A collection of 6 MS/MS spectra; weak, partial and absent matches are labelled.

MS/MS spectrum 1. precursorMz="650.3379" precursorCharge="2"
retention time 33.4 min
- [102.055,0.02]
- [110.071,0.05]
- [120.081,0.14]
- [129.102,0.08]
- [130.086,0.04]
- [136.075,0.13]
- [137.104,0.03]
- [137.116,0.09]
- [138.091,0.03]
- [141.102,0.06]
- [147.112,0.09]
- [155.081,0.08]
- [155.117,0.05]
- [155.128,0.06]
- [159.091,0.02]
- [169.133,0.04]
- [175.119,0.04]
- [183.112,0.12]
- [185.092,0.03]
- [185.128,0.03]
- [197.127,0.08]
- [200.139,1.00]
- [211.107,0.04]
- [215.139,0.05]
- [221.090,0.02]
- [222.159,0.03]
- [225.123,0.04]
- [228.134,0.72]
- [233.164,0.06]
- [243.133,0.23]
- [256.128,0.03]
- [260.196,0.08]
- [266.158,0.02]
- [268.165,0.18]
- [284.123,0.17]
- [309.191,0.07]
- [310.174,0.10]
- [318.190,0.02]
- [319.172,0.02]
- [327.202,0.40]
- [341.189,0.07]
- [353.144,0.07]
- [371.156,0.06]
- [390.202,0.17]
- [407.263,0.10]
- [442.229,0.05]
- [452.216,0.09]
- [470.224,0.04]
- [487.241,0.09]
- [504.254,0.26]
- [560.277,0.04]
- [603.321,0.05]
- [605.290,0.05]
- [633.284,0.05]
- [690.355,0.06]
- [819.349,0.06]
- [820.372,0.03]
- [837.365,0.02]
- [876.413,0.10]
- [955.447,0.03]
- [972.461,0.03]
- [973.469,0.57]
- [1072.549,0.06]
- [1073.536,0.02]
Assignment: NLVPGESVYGEK(+8)
Posterior probability: 0.99
Assignments: {"155.128": "y1+", "341.189": "y3+", "504.254": "y4+", "603.321": "y5+", "690.355": "y6+", "876.413": "y8+", "973.469": "y9+", "487.241": "y9++", "1072.549": "y10+", "228.134": "b2+", "327.202": "b3+", "137.116": "y1-H2O+", "266.158": "y2-H2O+", "211.107": "b2-NH3+", "309.191": "b3-H2O+", "310.174": "b3-NH3+", "200.139": "a2+", "155.081": "internal PG", "169.133": "internal VP-CO", "197.127": "internal VP", "221.090": "internal YG", "284.123": "internal PGE", "371.156": "internal PGES", "470.224": "internal PGESV", "633.284": "internal PGESVY", "102.055": "imm(E)", "136.075": "imm(Y)"}

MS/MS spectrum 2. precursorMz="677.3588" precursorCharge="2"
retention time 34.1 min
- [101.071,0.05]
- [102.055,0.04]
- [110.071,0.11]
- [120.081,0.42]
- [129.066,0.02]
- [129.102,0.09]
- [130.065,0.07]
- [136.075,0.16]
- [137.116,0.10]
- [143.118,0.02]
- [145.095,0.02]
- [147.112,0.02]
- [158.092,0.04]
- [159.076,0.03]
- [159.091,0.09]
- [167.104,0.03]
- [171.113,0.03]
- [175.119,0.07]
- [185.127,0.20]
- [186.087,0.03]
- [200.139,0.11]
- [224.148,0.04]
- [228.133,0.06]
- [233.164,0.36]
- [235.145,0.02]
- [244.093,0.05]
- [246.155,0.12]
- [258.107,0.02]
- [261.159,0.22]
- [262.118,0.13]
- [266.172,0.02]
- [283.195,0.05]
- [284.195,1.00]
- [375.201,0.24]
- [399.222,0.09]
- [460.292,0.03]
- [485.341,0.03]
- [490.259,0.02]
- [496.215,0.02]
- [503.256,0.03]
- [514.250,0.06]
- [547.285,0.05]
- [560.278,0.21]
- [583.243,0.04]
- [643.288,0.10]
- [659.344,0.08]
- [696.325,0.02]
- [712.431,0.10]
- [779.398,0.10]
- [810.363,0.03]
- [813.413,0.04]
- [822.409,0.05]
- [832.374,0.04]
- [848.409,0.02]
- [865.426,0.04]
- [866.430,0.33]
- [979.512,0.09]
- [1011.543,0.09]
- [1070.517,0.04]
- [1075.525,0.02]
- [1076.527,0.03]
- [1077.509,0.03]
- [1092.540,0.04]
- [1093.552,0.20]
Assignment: LFNLSK(+8)EDDVR(+10)
Posterior probability: 0.99
Assignments: {"185.127": "y1+", "284.195": "y2+", "399.222": "y3+", "514.250": "y4+", "643.288": "y5+", "779.398": "y6+", "866.430": "y7+", "979.512": "y8+", "490.259": "y8++", "1093.552": "y9+", "547.285": "y9++", "261.159": "b2+", "375.201": "b3+", "1070.517": "b9+", "848.409": "y7-H2O+", "1076.527": "y9-NH3+", "233.164": "a2+", "200.139": "internal NL-CO", "224.148": "internal SK(+8)", "228.133": "internal NL", "262.118": "internal FN", "102.055": "imm(E)", "120.081": "imm(F)"}

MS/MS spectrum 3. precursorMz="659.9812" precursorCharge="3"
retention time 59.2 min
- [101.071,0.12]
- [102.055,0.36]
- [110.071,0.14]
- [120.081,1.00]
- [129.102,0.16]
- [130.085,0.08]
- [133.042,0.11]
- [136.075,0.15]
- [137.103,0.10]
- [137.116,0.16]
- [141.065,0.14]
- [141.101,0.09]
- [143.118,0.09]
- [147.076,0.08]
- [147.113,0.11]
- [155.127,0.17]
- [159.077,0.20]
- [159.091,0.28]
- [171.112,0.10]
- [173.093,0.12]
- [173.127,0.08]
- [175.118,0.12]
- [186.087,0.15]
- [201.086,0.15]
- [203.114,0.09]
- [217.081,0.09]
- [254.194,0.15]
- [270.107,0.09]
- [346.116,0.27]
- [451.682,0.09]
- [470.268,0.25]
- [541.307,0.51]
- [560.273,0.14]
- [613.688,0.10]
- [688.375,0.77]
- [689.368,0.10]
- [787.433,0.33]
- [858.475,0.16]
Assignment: ANC(cam)IDSTASAEAVFASEVK(+8)
Posterior probability: 0.99
Assignments: {"155.127": "y1+", "254.194": "y2+", "470.268": "y4+", "541.307": "y5+", "688.375": "y6+", "787.433": "y7+", "858.475": "y8+", "186.087": "b2+", "346.116": "b3+", "137.116": "y1-H2O+", "141.065": "internal AS-H2O", "143.118": "internal AV-CO", "159.077": "internal AS", "171.112": "internal AV", "173.093": "internal TA", "201.086": "internal AE", "217.081": "internal SE", "102.055": "imm(E)", "120.081": "imm(F)", "133.042": "imm(C(cam))"}

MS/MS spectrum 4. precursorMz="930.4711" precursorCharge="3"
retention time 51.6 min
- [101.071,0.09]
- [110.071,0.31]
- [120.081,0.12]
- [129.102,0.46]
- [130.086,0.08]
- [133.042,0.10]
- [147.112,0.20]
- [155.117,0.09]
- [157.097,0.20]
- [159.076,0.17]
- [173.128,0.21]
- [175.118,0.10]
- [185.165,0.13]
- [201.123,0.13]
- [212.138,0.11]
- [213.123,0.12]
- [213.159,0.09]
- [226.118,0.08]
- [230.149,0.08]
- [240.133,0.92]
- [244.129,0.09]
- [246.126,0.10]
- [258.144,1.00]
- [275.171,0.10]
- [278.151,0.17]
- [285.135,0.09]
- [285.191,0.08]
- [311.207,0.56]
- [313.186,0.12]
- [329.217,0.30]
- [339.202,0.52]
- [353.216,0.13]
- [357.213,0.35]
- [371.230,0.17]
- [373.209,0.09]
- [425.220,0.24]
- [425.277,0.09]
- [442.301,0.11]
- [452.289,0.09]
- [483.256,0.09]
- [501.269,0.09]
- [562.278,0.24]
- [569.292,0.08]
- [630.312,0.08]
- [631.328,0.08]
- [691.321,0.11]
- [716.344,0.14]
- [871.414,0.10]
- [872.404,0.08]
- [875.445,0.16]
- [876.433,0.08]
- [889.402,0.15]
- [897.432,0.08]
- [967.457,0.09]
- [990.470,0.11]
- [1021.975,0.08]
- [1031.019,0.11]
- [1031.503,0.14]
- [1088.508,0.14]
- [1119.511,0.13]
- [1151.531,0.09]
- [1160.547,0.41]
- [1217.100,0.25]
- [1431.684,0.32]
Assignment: VGTVIGSNKLEQ(deam)MPSKEDAIEHFMK
Posterior probability: 0.45
Other contenders: VGTVIGSN(deam)KLEQMPSKEDAIEHFMK (prob. 0.20)
Assignments under the best match: {"147.112": "y1+", "278.151": "y2+", "425.220": "y3+", "562.278": "y4+", "691.321": "y5+", "875.445": "y7+", "990.470": "y8+", "1119.511": "y9+", "1431.684": "y12+", "716.344": "y12++", "967.457": "y16++", "1031.503": "y17++", "1088.508": "y18++", "1160.547": "y20++", "1217.100": "y21++", "157.097": "b2+", "258.144": "b3+", "357.213": "b4+", "130.086": "y1-NH3+", "1151.531": "y20-H2O++", "240.133": "b3-H2O+", "339.202": "b4-H2O+", "452.289": "b5-H2O+", "129.102": "a2+", "230.149": "a3+", "329.217": "a4+", "159.076": "internal GT", "173.128": "internal TV-CO", "185.165": "internal VI-CO", "201.123": "internal TV", "213.159": "internal VI", "285.135": "internal HF", "313.186": "internal PSK", "353.216": "internal KLE-H2O", "371.230": "internal KLE", "110.071": "imm(H)", "120.081": "imm(F)"}

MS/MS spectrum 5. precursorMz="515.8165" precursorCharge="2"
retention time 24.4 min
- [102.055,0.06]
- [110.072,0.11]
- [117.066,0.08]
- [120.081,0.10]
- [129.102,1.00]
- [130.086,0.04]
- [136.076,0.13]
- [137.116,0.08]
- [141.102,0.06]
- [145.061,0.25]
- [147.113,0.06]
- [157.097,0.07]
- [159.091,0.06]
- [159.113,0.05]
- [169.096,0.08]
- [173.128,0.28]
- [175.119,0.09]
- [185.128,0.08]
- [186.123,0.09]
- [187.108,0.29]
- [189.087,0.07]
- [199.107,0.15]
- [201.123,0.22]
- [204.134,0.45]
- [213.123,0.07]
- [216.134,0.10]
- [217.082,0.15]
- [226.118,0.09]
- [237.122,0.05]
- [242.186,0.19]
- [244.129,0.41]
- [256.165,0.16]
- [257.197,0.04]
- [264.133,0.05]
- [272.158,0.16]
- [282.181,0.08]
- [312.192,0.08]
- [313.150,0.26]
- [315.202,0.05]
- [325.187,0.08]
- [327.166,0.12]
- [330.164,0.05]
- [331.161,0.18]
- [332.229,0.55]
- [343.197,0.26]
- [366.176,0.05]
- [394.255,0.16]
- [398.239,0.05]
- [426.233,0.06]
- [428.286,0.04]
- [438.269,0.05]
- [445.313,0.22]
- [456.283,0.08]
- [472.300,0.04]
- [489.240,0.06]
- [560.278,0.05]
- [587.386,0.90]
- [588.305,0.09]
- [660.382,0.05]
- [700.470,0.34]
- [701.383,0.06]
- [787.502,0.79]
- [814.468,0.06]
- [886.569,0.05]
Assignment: SGVSLAALK(cam)K
Posterior probability: 0.45
Other contenders: SGVSLAALKK(cam) (prob. 0.30)
Assignments under the best match: {"147.113": "y1+", "332.229": "y2+", "445.313": "y3+", "587.386": "y5+", "700.470": "y6+", "787.502": "y7+", "394.255": "y7++", "886.569": "y8+", "472.300": "y9++", "145.061": "b2+", "244.129": "b3+", "331.161": "b4+", "129.102": "y1-H2O+", "130.086": "y1-NH3+", "315.202": "y2-NH3+", "428.286": "y3-NH3+", "226.118": "b3-H2O+", "313.150": "b4-H2O+", "426.233": "b5-H2O+", "117.066": "a2+", "216.134": "a3+", "157.097": "internal GV", "159.113": "internal VS-CO", "169.096": "internal VS-H2O", "173.128": "internal SL-CO", "185.128": "internal LA", "187.108": "internal VS", "201.123": "internal SL", "256.165": "internal LAA", "272.158": "internal SLA", "343.197": "internal SLAA"}

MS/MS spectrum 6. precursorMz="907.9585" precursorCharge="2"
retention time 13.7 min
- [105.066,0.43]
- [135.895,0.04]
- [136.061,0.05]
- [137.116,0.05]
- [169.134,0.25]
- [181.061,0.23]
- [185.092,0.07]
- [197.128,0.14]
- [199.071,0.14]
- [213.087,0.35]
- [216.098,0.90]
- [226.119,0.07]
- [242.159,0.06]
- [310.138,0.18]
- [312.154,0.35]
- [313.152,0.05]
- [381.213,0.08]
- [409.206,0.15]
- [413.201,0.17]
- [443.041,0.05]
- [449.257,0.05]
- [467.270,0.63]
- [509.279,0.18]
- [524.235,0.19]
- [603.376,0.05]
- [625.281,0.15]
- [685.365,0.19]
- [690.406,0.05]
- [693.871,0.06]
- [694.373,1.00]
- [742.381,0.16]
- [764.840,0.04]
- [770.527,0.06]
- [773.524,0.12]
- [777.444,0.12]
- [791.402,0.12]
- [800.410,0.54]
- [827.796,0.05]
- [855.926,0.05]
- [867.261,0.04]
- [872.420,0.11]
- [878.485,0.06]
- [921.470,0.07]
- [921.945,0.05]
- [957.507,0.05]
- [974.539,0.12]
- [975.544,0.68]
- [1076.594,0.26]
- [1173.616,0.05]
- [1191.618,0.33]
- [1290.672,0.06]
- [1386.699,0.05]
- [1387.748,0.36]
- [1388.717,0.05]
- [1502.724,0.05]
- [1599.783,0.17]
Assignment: SQPDPVDTPTSSK(+8)PQSK(+8)
Posterior probability: 0.99
Assignments: {"242.159": "y2+", "467.270": "y4+", "603.376": "y5+", "690.406": "y6+", "777.444": "y7+", "878.485": "y8+", "975.544": "y9+", "1076.594": "y10+", "1191.618": "y11+", "1290.672": "y12+", "1387.748": "y13+", "694.373": "y13++", "800.410": "y15++", "216.098": "b2+", "313.152": "b3+", "137.116": "y1-H2O+", "449.257": "y4-H2O+", "1173.616": "y11-H2O+", "685.365": "y13-H2O++", "791.402": "y15-H2O++", "855.926": "y16-NH3++", "199.071": "b2-NH3+", "169.134": "internal PV-CO", "185.092": "internal PD-CO", "197.128": "internal PV", "213.087": "internal PD", "226.119": "internal QP", "310.138": "internal PDP", "312.154": "internal DPV", "409.206": "internal PDPV", "413.201": "internal PVDT", "509.279": "internal PTSSK(+8)", "524.235": "internal PDPVD", "625.281": "internal PDPVDT"}

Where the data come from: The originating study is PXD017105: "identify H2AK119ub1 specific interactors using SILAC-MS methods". The sample is from Homo sapiens. Peptides were generated by digestion with trypsin. Tandem mass spectra were obtained on Q Exactive by means of HCD fragmentation.